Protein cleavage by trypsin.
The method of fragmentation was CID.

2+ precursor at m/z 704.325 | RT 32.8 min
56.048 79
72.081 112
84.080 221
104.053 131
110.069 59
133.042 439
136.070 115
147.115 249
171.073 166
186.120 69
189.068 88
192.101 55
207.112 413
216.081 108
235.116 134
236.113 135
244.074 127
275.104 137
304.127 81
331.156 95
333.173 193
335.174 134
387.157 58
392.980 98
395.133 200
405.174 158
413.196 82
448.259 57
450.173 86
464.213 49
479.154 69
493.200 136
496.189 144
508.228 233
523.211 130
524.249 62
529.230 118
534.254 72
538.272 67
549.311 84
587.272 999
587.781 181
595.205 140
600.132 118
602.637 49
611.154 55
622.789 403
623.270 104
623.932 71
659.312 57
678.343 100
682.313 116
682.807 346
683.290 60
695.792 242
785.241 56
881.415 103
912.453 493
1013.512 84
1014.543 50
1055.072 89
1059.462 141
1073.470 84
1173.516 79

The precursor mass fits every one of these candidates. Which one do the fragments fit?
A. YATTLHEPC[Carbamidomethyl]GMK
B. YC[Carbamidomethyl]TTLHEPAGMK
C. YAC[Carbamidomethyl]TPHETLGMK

Answer: C
Matched b and y ion counts: 6 for A, 4 for B and 13 for C.

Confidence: very high, 99%
Fragment annotation: 587.272 (y10^2), 912.453 (y8), 133.042 (imm C(cam)), 207.112 (a2), 622.789 (y11^2), 147.115 (y1), 84.080 (imm K-NH3), 395.133 (b3), 496.189 (b4), 335.174 (y3), 104.053 (imm M), 678.343 (y6), 1013.512 (y9), 1073.470 (b9), 549.311 (y5), 1173.516 (y10), 110.069 (imm H), 448.259 (y4)